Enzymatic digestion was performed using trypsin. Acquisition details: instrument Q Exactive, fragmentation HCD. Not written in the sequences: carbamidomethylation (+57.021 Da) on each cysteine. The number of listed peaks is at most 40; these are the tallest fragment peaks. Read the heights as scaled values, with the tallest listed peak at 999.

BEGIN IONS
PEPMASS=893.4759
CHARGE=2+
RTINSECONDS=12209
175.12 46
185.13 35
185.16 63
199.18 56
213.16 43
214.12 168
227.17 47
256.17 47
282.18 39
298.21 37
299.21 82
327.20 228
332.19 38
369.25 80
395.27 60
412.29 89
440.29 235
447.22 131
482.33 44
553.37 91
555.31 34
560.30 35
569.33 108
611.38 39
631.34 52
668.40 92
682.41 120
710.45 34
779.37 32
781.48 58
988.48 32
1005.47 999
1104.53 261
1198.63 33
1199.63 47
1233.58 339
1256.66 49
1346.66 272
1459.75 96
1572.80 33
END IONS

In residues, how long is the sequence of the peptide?
The peptide has 17 residues.

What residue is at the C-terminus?
The residue is arginine (R).

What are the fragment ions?
175.12	y1 +R
779.37	y7
1005.47	y9 +PE
1104.53	y10 +V
1233.58	y11 +E
1346.66	y12 +L
1459.75	y13 +L
214.12	b3 +AAA
327.20	b4 +L
440.29	b5 +L
553.37	b6 +L
682.41	b7 +E
781.48	b8 +V
299.21	a4
412.29	a5
185.13	internal-AL
199.18	internal-LL-CO
227.17	internal-LL
256.17	internal-AAL
298.21	internal-ALL
369.25	internal-AALL

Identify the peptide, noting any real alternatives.
AAALLLEVPEMASSVER (prob. 99%)

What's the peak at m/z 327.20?
The ion at m/z 327.20 is b4, corresponding to the first 4 residues (AAAL), charge 1+.